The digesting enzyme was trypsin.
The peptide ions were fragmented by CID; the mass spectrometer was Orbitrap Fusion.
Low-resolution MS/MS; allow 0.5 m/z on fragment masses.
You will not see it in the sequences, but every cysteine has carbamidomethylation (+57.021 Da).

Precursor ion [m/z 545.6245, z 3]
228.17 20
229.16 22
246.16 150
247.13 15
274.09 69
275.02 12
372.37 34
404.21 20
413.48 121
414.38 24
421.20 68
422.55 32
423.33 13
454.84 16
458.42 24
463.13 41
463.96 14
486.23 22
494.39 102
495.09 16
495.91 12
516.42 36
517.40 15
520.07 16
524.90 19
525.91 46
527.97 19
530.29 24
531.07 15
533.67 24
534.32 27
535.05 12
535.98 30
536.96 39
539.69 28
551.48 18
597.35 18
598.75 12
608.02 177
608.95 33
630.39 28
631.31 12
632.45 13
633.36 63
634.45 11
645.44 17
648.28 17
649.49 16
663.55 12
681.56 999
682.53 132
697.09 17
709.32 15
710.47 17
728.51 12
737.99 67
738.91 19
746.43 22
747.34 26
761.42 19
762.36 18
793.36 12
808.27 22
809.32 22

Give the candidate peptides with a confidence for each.
* CLFINPEKFNPAGK	very high

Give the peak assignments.
246.16 is a2; 274.09 is b2; 421.20 is b3; 486.23 is y5; 494.39 is y9++; 534.32 is b4; 608.02 is y11++; 630.39 is b5-H2O; 631.31 is b5-H2O isotope; 633.36 is y6; 634.45 is y6 isotope; 681.56 is y12++; 737.99 is y13++